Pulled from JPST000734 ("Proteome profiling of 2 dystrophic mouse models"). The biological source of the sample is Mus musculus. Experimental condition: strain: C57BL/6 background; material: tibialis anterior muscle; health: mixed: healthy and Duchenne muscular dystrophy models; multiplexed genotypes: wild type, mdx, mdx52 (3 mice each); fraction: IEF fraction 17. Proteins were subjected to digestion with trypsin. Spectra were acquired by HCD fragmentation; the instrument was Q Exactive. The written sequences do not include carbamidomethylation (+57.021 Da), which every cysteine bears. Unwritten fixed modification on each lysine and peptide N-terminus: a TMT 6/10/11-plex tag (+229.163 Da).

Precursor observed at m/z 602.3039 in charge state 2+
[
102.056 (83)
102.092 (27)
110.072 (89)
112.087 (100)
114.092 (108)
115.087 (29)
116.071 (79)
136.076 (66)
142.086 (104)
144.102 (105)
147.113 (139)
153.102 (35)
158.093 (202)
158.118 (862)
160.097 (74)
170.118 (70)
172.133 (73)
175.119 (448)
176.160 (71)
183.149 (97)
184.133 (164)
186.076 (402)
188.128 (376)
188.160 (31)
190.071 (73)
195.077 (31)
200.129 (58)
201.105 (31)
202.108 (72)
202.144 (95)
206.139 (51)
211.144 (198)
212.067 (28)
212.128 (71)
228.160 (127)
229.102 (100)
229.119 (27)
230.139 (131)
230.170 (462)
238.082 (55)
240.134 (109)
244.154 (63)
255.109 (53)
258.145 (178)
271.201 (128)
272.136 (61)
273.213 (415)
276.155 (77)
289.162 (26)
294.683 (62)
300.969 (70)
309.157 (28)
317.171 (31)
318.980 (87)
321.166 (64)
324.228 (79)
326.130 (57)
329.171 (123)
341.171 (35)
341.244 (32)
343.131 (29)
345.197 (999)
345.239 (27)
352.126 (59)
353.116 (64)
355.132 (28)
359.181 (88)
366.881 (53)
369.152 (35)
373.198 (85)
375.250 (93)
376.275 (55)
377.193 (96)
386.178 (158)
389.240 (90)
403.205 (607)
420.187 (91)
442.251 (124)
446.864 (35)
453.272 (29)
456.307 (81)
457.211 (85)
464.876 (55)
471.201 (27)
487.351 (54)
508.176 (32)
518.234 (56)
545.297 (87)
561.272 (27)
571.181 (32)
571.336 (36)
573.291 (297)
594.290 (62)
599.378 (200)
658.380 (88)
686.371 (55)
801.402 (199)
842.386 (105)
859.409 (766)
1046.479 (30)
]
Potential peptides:
* DPMIDNNR - confident, 99%
Chemical formula: C46[13C]4H83N14[15N]O17S
Calculated monoisotopic mass: 1202.5917 Da
Intensity explained: 40%
Cleavages seen: 7 of 7
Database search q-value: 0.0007
Source protein: Protein arginine N-methyltransferase 5 (Prmt5, Q8CIG8)
Residues whose order the peaks leave open: none
Peak identities: y1 = 175.119 | y2 = 289.162 | y3 = 403.205 | y4 = 518.234 | y7 = 859.409 | b1 = 345.197 | b2 = 442.251 | b3 = 573.291 | b4 = 686.371 | b5 = 801.402 | y1-NH3 = 158.093 | y2-NH3 = 272.136 | y3-NH3 = 386.178 | y7-NH3 = 842.386 | a3 = 545.297 | a4 = 658.380 | int PMID = 457.211 | immonium R-NH3 = 112.087 | intact tag = 230.170